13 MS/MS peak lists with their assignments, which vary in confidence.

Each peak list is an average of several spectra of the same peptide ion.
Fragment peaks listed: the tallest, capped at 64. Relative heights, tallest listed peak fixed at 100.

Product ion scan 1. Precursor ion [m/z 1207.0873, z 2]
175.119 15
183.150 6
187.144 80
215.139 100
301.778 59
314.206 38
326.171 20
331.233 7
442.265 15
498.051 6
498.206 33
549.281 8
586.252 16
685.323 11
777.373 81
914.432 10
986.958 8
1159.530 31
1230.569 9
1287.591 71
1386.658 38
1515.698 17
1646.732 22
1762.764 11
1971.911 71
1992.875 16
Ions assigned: 175.119: y1, 187.144: a2, 215.139: b2, 314.206: b3, 326.171: internal PLD, 442.265: b4, 549.281: y4, 586.252: internal PLDME, 685.323: y13-NH3 2+, 777.373: y6, 914.432: y7, 1159.530: y10, 1230.569: y11, 1287.591: y12, 1386.658: y13, 1515.698: y14, 1646.732: y15, 1971.911: y18
Peptide: TIVQPLDMEVGAGTSHPMTC[Carbamidomethyl]LR
Estimated probability: 99%
Mods: carbamidomethylation on C20; Bond coverage: 13 of 21; Order not fixed by the main ion series: T1-I2, P5-D7, G13-S15, P17-M18, T19-L21

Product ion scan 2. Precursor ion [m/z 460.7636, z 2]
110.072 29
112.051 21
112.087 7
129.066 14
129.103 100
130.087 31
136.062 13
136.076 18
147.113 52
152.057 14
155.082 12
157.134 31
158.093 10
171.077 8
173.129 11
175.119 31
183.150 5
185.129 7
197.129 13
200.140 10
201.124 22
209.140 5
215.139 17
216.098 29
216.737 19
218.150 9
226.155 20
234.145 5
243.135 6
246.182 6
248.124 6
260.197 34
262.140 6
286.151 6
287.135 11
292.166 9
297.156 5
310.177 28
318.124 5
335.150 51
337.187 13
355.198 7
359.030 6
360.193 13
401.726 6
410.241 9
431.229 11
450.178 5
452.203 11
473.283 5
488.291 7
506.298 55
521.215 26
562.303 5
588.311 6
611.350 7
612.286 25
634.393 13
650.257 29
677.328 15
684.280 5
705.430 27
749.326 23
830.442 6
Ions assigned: 129.103: y1-H2O, 130.087: y1-NH3, 136.076: immonium Y, 147.113: y1, 216.098: b2, 287.135: b3, 292.166: y2-H2O, 310.177: y2, 360.193: internal PVY, 401.726: y7-NH3 2+, 410.241: y7 2+, 488.291: y4-H2O, 506.298: y4, 611.350: b6, 634.393: y5, 705.430: y6
Peptide: TNAKPVYK
Estimated probability: 99%
Mods: none; Bond coverage: 6 of 7; Order not fixed by the main ion series: P5-V6

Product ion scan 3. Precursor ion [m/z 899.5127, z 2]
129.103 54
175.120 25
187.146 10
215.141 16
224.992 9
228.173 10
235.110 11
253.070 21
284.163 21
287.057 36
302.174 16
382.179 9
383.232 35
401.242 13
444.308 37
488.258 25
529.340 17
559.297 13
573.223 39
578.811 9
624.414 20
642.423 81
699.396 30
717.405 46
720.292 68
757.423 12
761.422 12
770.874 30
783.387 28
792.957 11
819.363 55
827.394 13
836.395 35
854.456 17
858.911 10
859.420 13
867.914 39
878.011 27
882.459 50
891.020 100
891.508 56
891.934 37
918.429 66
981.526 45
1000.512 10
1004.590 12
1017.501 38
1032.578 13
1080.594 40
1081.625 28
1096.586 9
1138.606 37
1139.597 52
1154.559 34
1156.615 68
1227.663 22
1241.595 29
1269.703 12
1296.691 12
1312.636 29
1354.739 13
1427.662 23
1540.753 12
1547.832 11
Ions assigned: 175.120: y1, 187.146: a2, 215.141: b2, 284.163: b3-H2O, 302.174: b3, 383.232: b4-H2O, 401.242: b4, 444.308: y3, 529.340: b5, 578.811: y11 2+, 624.414: b6-H2O, 642.423: b6, 699.396: y13 2+, 717.405: y6, 1081.625: b11, 1138.606: y11-H2O, 1139.597: y11-NH3, 1156.615: y11, 1269.703: y12, 1354.739: b14
Peptide: TLSVKIPAGVDTGDRIR
Estimated probability: 99%
Mods: none; Bond coverage: 8 of 16; Order not fixed by the main ion series: T1-L2, P7-D11, T12-D14, R15-I16

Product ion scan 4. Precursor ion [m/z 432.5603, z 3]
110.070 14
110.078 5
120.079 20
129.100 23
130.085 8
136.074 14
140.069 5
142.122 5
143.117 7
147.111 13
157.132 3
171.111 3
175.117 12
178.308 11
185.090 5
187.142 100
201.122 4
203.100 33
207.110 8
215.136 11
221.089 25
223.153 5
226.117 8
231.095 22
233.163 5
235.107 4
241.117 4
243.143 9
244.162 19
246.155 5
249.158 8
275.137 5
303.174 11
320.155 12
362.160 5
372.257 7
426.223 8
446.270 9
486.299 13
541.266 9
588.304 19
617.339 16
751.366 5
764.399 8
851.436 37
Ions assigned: 120.079: immonium F, 129.100: y1-H2O, 130.085: y1-NH3, 147.111: y1, 187.142: a2, 203.100: internal TE-CO, 207.110: internal SF-CO, 215.136: b2, 231.095: internal TE, 235.107: internal SF, 243.143: internal NK, 244.162: y2, 372.257: y3, 426.223: y7 2+, 486.299: y4, 541.266: y9 2+, 617.339: y5, 764.399: y6, 851.436: y7
Peptide: TITESFMNKPK
Estimated probability: 99%
Mods: none; Bond coverage: 8 of 10; Order not fixed by the main ion series: T1-I2, T3-E4

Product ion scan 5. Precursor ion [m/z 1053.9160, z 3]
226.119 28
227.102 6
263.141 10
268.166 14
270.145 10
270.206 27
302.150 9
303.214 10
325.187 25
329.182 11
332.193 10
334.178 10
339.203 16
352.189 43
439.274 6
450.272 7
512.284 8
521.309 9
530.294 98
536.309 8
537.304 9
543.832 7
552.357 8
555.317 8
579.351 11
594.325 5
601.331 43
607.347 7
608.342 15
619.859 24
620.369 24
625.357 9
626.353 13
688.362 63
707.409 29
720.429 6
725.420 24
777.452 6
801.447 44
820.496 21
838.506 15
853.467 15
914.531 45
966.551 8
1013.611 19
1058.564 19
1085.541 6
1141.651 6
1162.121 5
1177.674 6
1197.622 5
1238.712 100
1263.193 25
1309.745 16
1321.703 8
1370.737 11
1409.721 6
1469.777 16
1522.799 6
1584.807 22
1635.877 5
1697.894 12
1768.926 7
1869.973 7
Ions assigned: 226.119: internal PQ, 227.102: internal PE, 268.166: internal PVA, 270.145: b3-H2O, 325.187: internal PQV, 332.193: y4, 339.203: internal PVAA, 512.284: y6-H2O, 530.294: y6, 537.304: b6-H2O, 555.317: b6, 601.331: y7, 608.342: b7-H2O, 619.859: y13 2+, 620.369: y13 2+ M+1, 625.357: internal PELLTA, 626.353: b7, 688.362: y8, 707.409: b8-H2O, 725.420: b8, 801.447: y9, 820.496: b9-H2O, 838.506: b9, 914.531: y10, 1141.651: y12, 1177.674: b12, 1238.712: y13, 1309.745: y14, 1469.777: y15, 1584.807: y16, 1697.894: y17, 1768.926: y18, 1869.973: y19
Peptide: SSLPVAAVLPELLTALDC[Carbamidomethyl]APQVLLSAPTGAGK
Estimated probability: 99%
Mods: carbamidomethylation on C18; Bond coverage: 19 of 31; Order not fixed by the main ion series: S1-A6, P10-L12, Q21-V22, P27-T28, G29-K32

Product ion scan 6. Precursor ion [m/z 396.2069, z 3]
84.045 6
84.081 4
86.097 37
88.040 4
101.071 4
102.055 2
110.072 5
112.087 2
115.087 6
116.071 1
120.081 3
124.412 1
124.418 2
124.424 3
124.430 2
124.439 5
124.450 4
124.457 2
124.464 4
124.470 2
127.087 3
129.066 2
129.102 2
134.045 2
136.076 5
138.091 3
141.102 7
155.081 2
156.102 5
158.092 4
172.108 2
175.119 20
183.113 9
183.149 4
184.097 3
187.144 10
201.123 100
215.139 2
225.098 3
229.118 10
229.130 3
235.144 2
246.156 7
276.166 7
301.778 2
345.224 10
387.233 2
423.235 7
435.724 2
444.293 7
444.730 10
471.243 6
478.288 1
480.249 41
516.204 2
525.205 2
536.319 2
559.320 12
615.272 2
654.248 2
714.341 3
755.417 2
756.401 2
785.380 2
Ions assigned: 84.045: immonium Q-NH3, 86.097: immonium L/I, 88.040: immonium D, 101.071: immonium Q, 112.087: immonium R-NH3, 158.092: y1-NH3, 175.119: y1, 187.144: a2, 215.139: b2, 276.166: y2, 536.319: b5-NH3
Peptide: TIPLQDQDTR
Estimated probability: 90%
Mods: none; Bond coverage: 3 of 9; Order not fixed by the main ion series: T1-I2, P3-D8

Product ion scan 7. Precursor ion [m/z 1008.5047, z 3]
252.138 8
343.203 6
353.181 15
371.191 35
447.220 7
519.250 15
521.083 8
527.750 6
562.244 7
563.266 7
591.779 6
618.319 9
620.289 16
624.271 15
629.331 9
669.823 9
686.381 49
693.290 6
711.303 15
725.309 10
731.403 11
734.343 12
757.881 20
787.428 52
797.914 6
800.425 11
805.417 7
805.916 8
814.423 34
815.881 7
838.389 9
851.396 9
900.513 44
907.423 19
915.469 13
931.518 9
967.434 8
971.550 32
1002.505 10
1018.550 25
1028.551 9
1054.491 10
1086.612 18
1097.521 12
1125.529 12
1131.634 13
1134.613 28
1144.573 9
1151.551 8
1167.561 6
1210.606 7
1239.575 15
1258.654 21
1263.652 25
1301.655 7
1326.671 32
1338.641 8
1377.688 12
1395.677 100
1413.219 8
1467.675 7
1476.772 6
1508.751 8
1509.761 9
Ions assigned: 252.138: b3-H2O, 343.203: a4, 353.181: b4-H2O, 371.191: b4, 447.220: y4, 562.244: y5, 725.309: y6, 805.916: b15-H2O 2+, 838.389: y7, 967.434: y8, 1002.505: prec-H2O 3+, 1151.551: y10, 1377.688: y24 2+, 1395.677: y12, 1413.219: y25 2+, 1508.751: y13, 1509.761: y13 M+1
Peptide: TPATPDQAEKQ[Deamidated]PLHIPFAIELYDNEGK
Estimated probability: 70%
Could also be: TPATPDQ[Deamidated]AEKQPLHIPFAIELYDNEGK [20%]

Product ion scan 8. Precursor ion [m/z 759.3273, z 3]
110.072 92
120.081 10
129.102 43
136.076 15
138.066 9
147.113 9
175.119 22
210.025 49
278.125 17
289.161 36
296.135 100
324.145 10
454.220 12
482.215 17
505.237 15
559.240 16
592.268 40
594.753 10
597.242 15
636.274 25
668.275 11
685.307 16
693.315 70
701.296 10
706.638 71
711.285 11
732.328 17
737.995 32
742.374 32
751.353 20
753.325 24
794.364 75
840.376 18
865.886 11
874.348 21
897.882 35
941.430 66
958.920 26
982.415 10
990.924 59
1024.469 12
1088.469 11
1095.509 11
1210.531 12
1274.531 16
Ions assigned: 110.072: immonium H, 120.081: immonium F, 136.076: immonium Y, 175.119: y1, 278.125: b3-H2O, 289.161: y2, 296.135: b3, 324.145: internal HW, 454.220: a4, 482.215: b4, 505.237: y4, 559.240: b9 2+, 592.268: y5, 594.753: b10 2+, 597.242: b5, 668.275: b11 2+, 693.315: y6, 706.638: y17 3+, 711.285: b6, 737.995: prec-CH4SO 3+, 753.325: prec-H2O 3+, 794.364: y7, 840.376: y14 2+, 865.886: y15-CH4SO 2+, 874.348: b7, 897.882: y15 2+, 941.430: y8, 958.920: y16-CH4SO 2+, 982.415: y16-NH3 2+, 990.924: y16 2+, 1024.469: y9-CH4SO, 1088.469: y9, 1095.509: y10-CH4SO, 1210.531: y11-CH4SO, 1274.531: y11
Peptide: TGHWDNYKDAM[Oxidation]FTTSSENR
Estimated probability: 99%
Mods: oxidation on M11; Bond coverage: 16 of 18; Order not fixed by the main ion series: T1-G2, S16-E17

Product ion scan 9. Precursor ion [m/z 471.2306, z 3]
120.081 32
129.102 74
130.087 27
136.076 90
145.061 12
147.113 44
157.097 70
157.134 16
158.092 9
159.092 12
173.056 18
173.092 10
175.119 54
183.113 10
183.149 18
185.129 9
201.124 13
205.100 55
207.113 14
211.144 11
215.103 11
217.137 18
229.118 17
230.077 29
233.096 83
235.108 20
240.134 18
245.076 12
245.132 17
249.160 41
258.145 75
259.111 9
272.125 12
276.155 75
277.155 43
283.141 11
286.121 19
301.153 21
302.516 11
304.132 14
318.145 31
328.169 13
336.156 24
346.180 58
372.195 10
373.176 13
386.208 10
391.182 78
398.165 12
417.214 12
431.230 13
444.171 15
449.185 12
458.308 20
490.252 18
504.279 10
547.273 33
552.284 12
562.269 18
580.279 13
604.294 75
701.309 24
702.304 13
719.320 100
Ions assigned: 129.102: y1-H2O, 130.087: y1-NH3, 136.076: immonium Y, 145.061: internal N[Deamidated]G-CO, 147.113: y1, 157.097: internal GV, 157.134: internal AI-CO, 173.056: internal N[Deamidated]G, 185.129: internal AI, 201.124: internal IN[Deamidated]-CO, 205.100: a2, 207.113: internal YA-CO, 215.103: internal VD, 217.137: internal ML-CO, 229.118: internal IN[Deamidated], 230.077: internal N[Deamidated]GG, 233.096: b2, 235.108: internal YA, 245.076: internal DE, 245.132: internal ML, 249.160: internal LY-CO, 258.145: y2-H2O, 272.125: internal GVD, 276.155: y2, 277.155: internal LY, 328.169: b3-H2O, 346.180: b3, 373.176: y3-H2O, 391.182: y3, 490.252: y4, 547.273: y5, 552.284: a5, 562.269: b5-H2O, 580.279: b5, 604.294: y6, 701.309: y7-H2O, 702.304: y7-H2O M+1, 719.320: y7
Peptide: TMLYAIN[Deamidated]GGVDEK
Estimated probability: 99%
Mods: deamidation on N7; Bond coverage: 10 of 12; Order not fixed by the main ion series: T1-M2, Y4-A5

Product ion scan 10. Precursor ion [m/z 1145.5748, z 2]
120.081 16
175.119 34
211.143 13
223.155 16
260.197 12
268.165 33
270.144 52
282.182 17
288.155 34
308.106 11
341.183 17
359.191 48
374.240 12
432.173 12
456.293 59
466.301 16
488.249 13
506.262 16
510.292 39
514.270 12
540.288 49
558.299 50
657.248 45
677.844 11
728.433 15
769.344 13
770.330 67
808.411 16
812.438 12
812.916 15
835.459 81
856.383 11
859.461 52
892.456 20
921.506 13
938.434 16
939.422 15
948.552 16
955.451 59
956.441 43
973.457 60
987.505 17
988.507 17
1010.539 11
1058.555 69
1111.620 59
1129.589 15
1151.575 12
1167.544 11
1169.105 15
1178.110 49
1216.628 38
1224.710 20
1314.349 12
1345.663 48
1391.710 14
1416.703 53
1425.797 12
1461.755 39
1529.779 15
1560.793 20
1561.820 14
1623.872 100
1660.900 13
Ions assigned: 120.081: immonium F, 260.197: y2, 270.144: b3-H2O, 288.155: b3, 341.183: b4-H2O, 359.191: b4, 374.240: y3, 488.249: b5-H2O, 506.262: b5, 812.916: y15 2+, 835.459: y8, 948.552: y9, 1058.555: y19 2+, 1111.620: y10, 1224.710: y11
Peptide: SSIAFC[Carbamidomethyl]PTSN[Deamidated]LYLGSGLFNLK
Estimated probability: 99%
Mods: carbamidomethylation on C6 and deamidation on N10; Bond coverage: 11 of 20; Order not fixed by the main ion series: P7-N10, G14-F18, L20-K21

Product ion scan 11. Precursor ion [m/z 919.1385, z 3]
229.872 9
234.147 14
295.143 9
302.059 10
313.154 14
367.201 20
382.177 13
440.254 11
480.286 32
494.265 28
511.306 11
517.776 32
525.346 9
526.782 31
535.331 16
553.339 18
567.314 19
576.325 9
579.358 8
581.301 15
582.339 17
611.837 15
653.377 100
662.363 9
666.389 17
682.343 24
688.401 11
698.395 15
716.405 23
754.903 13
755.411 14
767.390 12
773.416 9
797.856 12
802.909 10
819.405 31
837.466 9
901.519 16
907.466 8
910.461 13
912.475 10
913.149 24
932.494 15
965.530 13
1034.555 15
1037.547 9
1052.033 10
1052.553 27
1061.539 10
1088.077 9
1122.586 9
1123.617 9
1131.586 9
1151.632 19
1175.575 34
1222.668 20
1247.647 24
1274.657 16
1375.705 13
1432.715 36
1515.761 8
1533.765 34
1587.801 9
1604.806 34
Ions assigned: 234.147: y2, 295.143: internal PSQ-H2O, 313.154: internal PSQ, 367.201: b8-NH3 2+, 494.265: y4, 511.306: b5, 517.776: b11-H2O 2+, 526.782: b11 2+, 567.314: b12-H2O 2+, 576.325: b12 2+, 581.301: y5, 582.339: b6, 611.837: b13 2+, 653.377: b7, 662.363: b14 2+, 682.343: y6, 767.390: y14 2+, 802.909: y15 2+, 819.405: y7, 837.466: b9, 912.475: b19 2+, 913.149: prec-H2O 3+, 932.494: y8, 965.530: b10, 1034.555: b11-H2O, 1037.547: b21 2+, 1052.033: y20 2+, 1052.553: b11, 1061.539: y9, 1088.077: b22 2+, 1122.586: b23-H2O 2+, 1131.586: b23 2+, 1151.632: b12, 1175.575: y10, 1222.668: b13, 1247.647: y25-H2O 2+, 1274.657: y11, 1375.705: y12, 1432.715: y13, 1515.761: y14-H2O, 1533.765: y14, 1587.801: y15-NH3, 1604.806: y15
Peptide: SRAPVAAPSQSVATGTVNEIHTSPYSK
Estimated probability: 99%
Mods: none; Bond coverage: 19 of 26; Order not fixed by the main ion series: S1-V5, P8-S9, P24-Y25, S26-K27

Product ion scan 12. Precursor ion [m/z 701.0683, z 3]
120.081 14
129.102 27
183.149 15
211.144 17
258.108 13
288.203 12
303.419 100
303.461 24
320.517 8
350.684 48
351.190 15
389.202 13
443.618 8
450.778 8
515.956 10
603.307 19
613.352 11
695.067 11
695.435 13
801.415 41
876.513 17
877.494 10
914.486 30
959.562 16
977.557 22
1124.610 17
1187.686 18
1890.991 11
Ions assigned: 120.081: immonium F, 183.149: internal PL-CO, 211.144: internal PL, 258.108: b3-H2O, 288.203: y2, 350.684: y6 2+, 351.190: y6 2+ M+1, 389.202: b4, 603.307: y5, 613.352: y11 2+, 695.067: prec-H2O 3+, 801.415: y7, 876.513: b8, 914.486: y8, 959.562: b9-H2O, 977.557: b9, 1124.610: y10, 1187.686: b11
Peptide: SSTLLKFVTPLLTPGEEIR
Estimated probability: 90%
Mods: none; Bond coverage: 8 of 18; Order not fixed by the main ion series: S1-L4, L5-V8, P10-L11, G15-E17, I18-R19

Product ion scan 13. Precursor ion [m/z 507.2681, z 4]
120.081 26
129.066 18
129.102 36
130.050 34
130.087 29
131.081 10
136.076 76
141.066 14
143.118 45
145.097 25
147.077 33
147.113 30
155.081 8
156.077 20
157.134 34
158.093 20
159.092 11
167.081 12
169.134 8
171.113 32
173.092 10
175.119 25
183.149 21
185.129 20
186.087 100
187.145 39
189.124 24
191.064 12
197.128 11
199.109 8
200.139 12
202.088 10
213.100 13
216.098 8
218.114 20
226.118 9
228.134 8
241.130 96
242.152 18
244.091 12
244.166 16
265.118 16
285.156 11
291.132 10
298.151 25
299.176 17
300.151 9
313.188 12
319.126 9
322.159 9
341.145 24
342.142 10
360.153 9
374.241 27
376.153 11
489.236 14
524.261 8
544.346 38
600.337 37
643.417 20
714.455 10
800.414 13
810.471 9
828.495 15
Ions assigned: 129.102: y1-H2O, 130.087: y1-NH3, 136.076: immonium Y, 145.097: a2, 147.113: y1, 155.081: b2-H2O, 173.092: b2, 374.241: y3, 600.337: y5, 810.471: y7
Peptide: TANLHHLYHEPLPENLK
Estimated probability: 90%
Mods: none; Bond coverage: 5 of 16; Order not fixed by the main ion series: T1-A2, N3-E10, P11-L12, P13-E14, N15-L16

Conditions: This one is from Escherichia coli. The peptide ions were fragmented by HCD.